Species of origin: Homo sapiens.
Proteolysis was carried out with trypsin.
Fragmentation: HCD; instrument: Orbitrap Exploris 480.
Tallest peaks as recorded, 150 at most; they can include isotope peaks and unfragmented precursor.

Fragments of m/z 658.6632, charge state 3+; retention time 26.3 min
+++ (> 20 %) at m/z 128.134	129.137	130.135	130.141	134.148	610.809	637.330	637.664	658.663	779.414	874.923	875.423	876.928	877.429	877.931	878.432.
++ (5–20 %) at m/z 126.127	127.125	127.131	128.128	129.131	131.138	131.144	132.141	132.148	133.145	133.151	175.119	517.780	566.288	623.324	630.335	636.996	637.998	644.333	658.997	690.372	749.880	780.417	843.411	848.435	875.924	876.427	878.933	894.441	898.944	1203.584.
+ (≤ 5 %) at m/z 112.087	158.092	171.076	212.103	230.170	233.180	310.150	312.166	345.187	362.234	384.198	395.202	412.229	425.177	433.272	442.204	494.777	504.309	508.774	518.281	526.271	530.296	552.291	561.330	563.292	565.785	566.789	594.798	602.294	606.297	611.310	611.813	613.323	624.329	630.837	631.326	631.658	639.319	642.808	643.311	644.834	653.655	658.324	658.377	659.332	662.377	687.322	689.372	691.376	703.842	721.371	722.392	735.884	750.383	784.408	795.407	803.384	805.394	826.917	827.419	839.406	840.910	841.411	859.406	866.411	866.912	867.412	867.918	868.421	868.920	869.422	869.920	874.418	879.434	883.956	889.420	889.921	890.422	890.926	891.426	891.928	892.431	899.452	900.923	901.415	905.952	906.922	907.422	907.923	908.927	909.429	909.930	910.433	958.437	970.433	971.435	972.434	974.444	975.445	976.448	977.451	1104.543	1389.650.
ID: [+304.2071]-GAAGEP[+15.9949]GRDGVPGGPGM[+15.9949]R
ID confidence: low
Could also be: [+304.2071]-GAAGEP[+15.9949]GRDGVPGGP[+15.9949]GMR (very low)
Peak annotations under the best match: 175.119 y1 | 687.322 y7 | 843.411 y9 | 958.437 y10 | 642.808 y13 2+ | 362.234 b1 | 433.272 b2 | 504.309 b3 | 561.330 b4 | 690.372 b5 | 508.774 b8 2+ | 566.288 b9 2+ | 594.798 b10 2+ | 644.333 b11 2+ | 721.371 b13 2+ | 749.880 b14 2+ | 826.917 b16 2+ | 158.092 y1-NH3 | 412.229 y4-CH4SO | 526.271 y6-CH4SO | 623.324 y7-CH4SO | 722.392 y8-CH4SO | 779.414 y9-CH4SO | 894.441 y10-CH4SO | 610.809 y13-CH4SO 2+ | 662.377 a5 | 637.330 precursor-CH4SO 3+ | 658.663 precursor 3+ | 112.087 Imm-R-NH3 | 126.127 tag reporter | 127.125 tag reporter | 127.131 tag reporter | 128.128 tag reporter | 128.134 tag reporter | 129.131 tag reporter | 129.137 tag reporter | 130.135 tag reporter | 130.141 tag reporter | 131.138 tag reporter | 131.144 tag reporter | 132.141 tag reporter | 132.148 tag reporter | 133.145 tag reporter | 133.151 tag reporter | 134.148 tag reporter | 566.789 b9 2+ M+1 | 611.310 y13-CH4SO 2+ M+1 | 611.813 y13-CH4SO 2+ M+2 | 624.329 y7-CH4SO M+1 | 637.664 precursor-CH4SO 3+ M+1 | 637.998 precursor-CH4SO 3+ M+2 | 643.311 y13 2+ M+1 | 644.834 b11 2+ M+1 | 658.997 precursor 3+ M+1 | 659.332 precursor 3+ M+2 | 691.376 b5 M+1 | 750.383 b14 2+ M+1 | 780.417 y9-CH4SO M+1 | 827.419 b16 2+ M+1